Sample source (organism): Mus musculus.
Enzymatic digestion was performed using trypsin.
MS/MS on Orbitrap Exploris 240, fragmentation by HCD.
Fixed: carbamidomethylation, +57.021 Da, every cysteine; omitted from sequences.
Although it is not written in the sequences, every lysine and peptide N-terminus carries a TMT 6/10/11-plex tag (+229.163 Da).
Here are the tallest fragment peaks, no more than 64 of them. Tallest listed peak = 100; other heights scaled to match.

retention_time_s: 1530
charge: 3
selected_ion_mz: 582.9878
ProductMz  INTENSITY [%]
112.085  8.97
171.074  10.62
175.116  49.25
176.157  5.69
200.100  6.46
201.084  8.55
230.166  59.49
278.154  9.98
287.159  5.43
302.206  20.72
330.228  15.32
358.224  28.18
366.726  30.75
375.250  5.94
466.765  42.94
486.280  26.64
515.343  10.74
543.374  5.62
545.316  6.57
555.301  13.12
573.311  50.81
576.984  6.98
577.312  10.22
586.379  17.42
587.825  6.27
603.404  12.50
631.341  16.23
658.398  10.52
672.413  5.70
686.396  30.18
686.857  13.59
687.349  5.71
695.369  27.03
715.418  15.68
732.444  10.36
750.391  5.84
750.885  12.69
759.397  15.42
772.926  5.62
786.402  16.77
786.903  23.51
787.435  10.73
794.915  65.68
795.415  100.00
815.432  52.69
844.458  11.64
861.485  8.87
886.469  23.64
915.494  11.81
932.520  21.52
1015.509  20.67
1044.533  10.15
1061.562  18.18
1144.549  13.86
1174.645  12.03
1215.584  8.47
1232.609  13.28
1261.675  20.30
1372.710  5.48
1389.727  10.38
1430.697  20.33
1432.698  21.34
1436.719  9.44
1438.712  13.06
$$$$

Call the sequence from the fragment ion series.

Precursor record: m/z 582.9878 | charge 3+ | neutral mass 1745.942 Da.

The y ions, taken from the C-terminus, build up from water plus a proton (19.018):
y1 175.116: +156.098 = R
y3 603.404: +428.288 = maybe A + K(+229.16); order not shown
y4 732.444: +129.040 = E
y5 861.485: +129.041 = E
y6 932.520: +71.035 = A
y7 1061.562: +129.042 = E
y8 1174.645: +113.083 = L/I
y9 1261.675: +87.030 = S
y10 1389.727: +128.052 = Q
Between the last y ion and the whole peptide (MH+): 357.22 = Q with the terminal +229.16

The b series is read from the N-terminus and starts from a proton (1.007):
b1 358.224: +357.217 = Q with the terminal +229.16
b2 486.280: +128.056 = Q
b3 573.311: +87.031 = S
b4 686.396: +113.085 = L/I
b5 815.432: +129.036 = E
b6 886.469: +71.037 = A
b7 1015.509: +129.040 = E
b8 1144.549: +129.040 = E
b9 1215.584: +71.035 = A
Whole peptide (MH+, less water) minus the last b ion: 513.35 = maybe K(+229.16) + R; order not shown

From b 1215.584, y 175.116 and the neutral mass: 357.26 = K(+229.16)

The peptide QQSLEAEEAKR is the match, with a theoretical mass of 1745.968 Da. The masses do not tell L from I, so that choice is not read from the ladders.

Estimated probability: 0.99
Ion assignments: imm(R-NH3) 112.085; y1+ 175.116; int(EA) 201.084; tag ion 230.166; y3++ 302.206; a1+ 330.228; b1+ 358.224; y4++ 366.726; y6++ 466.765; b2+ 486.280; y2-NH3+ 515.343; a3+ 545.316; b3-H2O+ 555.301; b3+ 573.311; precursor-H2O+++ 576.984; precursor-NH3+++ 577.312; y3-NH3+ 586.379; y8++ 587.825; y3+ 603.404; y9++ 631.341; a4+ 658.398; b4+ 686.396; y10-NH3++ 686.857; y10++ 695.369; y4-NH3+ 715.418; y4+ 732.444; a5+ 787.435; b5+ 815.432; y5-NH3+ 844.458; y5+ 861.485; b6+ 886.469; y6-NH3+ 915.494; y6+ 932.520; b7+ 1015.509; y7-NH3+ 1044.533; y7+ 1061.562; b8+ 1144.549; y8+ 1174.645; b9+ 1215.584; y9+ 1261.675; y10-NH3+ 1372.710; y10+ 1389.727